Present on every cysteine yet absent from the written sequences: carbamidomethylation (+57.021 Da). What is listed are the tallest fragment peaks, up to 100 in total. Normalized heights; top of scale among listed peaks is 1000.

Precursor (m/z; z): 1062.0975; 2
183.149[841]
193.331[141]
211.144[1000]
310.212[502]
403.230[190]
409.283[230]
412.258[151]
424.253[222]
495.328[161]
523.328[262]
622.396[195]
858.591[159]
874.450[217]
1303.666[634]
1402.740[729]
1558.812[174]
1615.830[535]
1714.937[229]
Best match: VVPIVGGVVGSALTAWDVANAK
Match probability: 0.90
Molecular formula: C97H159N25O28; Precursor mass error: +0.9 ppm; Explained intensity: 87%; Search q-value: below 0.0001; Measured neutral mass: 2122.180 Da; Residues whose order the peaks leave open: V1-I4, G10-T14, A15-V18, A19-K22
Peak labels:
183.149  PI-CO internal
211.144  PI internal
310.212  VPI internal
403.230  y4+
409.283  b4+
523.328  PIVGGV internal
622.396  b7+
874.450  y8+
1303.666  y13+
1402.740  y14+
1558.812  y16+
1615.830  y17+
1714.937  y18+

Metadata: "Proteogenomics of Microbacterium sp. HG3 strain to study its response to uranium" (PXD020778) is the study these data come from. Species of origin: Microbacterium sp. Conditions of this sample: strain: HG3. The proteins were cleaved with trypsin. Instrument: Q Exactive HF.